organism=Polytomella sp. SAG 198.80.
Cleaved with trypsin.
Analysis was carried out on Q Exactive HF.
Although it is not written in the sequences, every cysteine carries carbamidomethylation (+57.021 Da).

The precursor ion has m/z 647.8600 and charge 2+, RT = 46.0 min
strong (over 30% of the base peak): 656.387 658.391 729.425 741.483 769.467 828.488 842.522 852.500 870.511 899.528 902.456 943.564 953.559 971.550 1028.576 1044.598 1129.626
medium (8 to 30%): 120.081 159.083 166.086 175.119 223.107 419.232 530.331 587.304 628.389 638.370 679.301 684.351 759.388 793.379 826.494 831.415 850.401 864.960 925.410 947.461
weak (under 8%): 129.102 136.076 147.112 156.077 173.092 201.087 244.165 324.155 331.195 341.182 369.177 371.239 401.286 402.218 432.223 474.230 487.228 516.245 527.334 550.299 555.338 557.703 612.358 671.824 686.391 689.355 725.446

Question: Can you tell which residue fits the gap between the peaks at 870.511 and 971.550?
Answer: A gap of 101.039 fits threonine (T), residue mass 101.048.

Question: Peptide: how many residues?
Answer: Residue count: 11.

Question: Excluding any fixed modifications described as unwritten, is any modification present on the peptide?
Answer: No, none.

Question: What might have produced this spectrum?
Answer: IRVWTITTTGF [0.99]

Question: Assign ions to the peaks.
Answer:
120.081: immonium F
166.086: y(1)
223.107: y(2)
324.155: y(3)
555.338: b(4)
628.389: a(5)
638.370: b(5)-18
656.387: b(5)
769.467: b(6)
842.522: a(7)
852.500: b(7)-18
870.511: b(7)
943.564: a(8)
953.559: b(8)-18
971.550: b(8)
1129.626: b(10)

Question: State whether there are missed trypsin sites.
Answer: The chain stayed uncut after R2, which makes 1.

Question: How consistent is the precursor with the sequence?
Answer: The calculated m/z equals 647.8613; accordingly, the error equals -2.1 ppm.